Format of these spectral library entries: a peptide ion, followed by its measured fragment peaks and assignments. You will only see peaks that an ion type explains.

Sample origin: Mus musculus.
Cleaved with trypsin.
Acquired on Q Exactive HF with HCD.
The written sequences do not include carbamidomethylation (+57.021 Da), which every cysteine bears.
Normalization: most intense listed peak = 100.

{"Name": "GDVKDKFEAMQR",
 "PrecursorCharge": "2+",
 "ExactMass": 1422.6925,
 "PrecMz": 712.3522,
 "mz": [1024.482, 909.460, 781.362, 634.297, 626.324, 576.795, 515.245, 505.254, 254.113, 244.129, 175.119, 158.093, 120.081],
 "RelativeIntensity": [46, 39, 38, 21, 12, 14, 12, 26, 100, 13, 44, 7, 9],
 "label": ["y8", "y7", "y6", "y5", "y10^2", "y9^2", "b5", "y4", "b3-H2O", "a3", "y1", "y1-NH3", "F immonium"]}
Estimated confidence: 99%

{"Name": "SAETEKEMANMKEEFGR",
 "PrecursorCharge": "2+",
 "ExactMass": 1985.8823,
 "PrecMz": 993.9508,
 "mz": [1341.587, 1212.542, 1081.498, 1010.457, 896.418, 735.341, 637.291, 508.250, 500.195, 389.163, 379.209, 371.155, 302.133, 288.118, 232.140, 231.096, 213.086, 175.118, 159.076, 131.081, 102.055],
 "RelativeIntensity": [92, 82, 50, 48, 28, 21, 25, 26, 20, 25, 52, 38, 36, 55, 39, 38, 48, 49, 100, 64, 24],
 "label": ["y11", "y10", "y9", "y8", "y7", "y12^2", "y5", "y4", "b5-H2O", "b4", "y3", "b4-H2O", "internal AET", "b3", "y2", "internal ET", "internal ET-H2O", "y1", "b2", "a2", "E immonium"]}
Estimated confidence: 99%

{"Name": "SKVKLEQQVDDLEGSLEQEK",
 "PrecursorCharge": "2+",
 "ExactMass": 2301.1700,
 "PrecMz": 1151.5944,
 "mz": [1262.568, 1032.524, 941.527, 919.436, 790.393, 733.362, 646.342, 556.379, 538.369, 533.254, 515.244, 404.213, 387.187, 386.202, 315.203, 297.191, 276.155, 258.142, 258.107, 243.133, 240.097, 228.170, 216.134, 147.112, 130.086, 129.102, 102.055],
 "RelativeIntensity": [12, 9, 11, 11, 30, 9, 10, 9, 19, 15, 12, 14, 31, 23, 46, 25, 11, 18, 15, 15, 16, 17, 43, 15, 9, 100, 8],
 "label": ["y11", "y9", "b8", "y8", "y7", "y6", "y5", "b5", "b5-H2O", "y4", "y4-H2O", "y3", "y3-NH3", "y3-H2O", "b3", "b3-H2O", "y2", "y2-H2O", "internal EQ", "internal LE", "internal EQ-H2O", "internal KV", "b2", "y1", "y1-NH3", "y1-H2O", "E immonium"]}
Estimated confidence: 99%

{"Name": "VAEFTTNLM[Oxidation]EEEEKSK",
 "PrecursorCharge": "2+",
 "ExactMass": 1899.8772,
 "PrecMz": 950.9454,
 "mz": [1537.735, 1454.663, 1390.667, 1353.617, 1289.620, 1252.570, 1188.578, 1138.527, 1074.528, 1025.442, 961.446, 878.408, 749.367, 620.325, 491.281, 362.239, 348.155, 300.155, 277.118, 272.160, 249.123, 234.144, 231.113, 221.127, 216.133, 216.098, 201.087, 171.112, 147.113, 143.118, 130.086, 129.102, 120.081, 102.055],
 "RelativeIntensity": [6, 8, 15, 9, 13, 8, 11, 8, 10, 13, 17, 11, 8, 11, 14, 16, 9, 54, 11, 8, 26, 27, 17, 6, 7, 6, 28, 100, 7, 42, 7, 30, 23, 13],
 "label": ["y13-CH4SO", "y12", "y12-CH4SO", "y11", "y11-CH4SO", "y10", "y10-CH4SO", "y9", "y9-CH4SO", "y8", "y8-CH4SO", "y7", "y6", "y5", "y4", "y3", "internal AEF", "b3", "internal EF", "a3", "internal FT", "y2", "internal FT-H2O", "internal FT-CO", "y2-H2O", "internal TN", "internal AE", "b2", "y1", "a2", "y1-NH3", "y1-H2O", "F immonium", "E immonium"]}
Estimated confidence: 99%

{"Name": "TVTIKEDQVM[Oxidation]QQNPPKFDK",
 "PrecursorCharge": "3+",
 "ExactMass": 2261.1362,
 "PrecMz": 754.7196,
 "mz": [915.474, 845.447, 731.408, 713.394, 634.351, 585.300, 409.208, 397.240, 373.132, 323.207, 302.172, 284.160, 276.099, 262.138, 244.092, 226.154, 216.097, 201.123, 173.128, 147.113, 130.086, 129.102, 120.081, 101.071],
 "RelativeIntensity": [9, 8, 36, 9, 8, 7, 7, 6, 4, 12, 16, 13, 4, 6, 4, 7, 9, 31, 100, 17, 13, 59, 4, 20],
 "label": ["b8", "y7", "y6", "y6-H2O", "y5", "internal PPKFD", "y3", "b4-H2O", "internal EDQ", "internal PPK", "b3", "b3-H2O", "internal M[Oxidation]Q", "y2", "internal DQ", "internal PK", "internal DQ-CO", "b2", "a2", "y1", "y1-NH3", "y1-H2O", "F immonium", "Q immonium"]}
Estimated confidence: 99%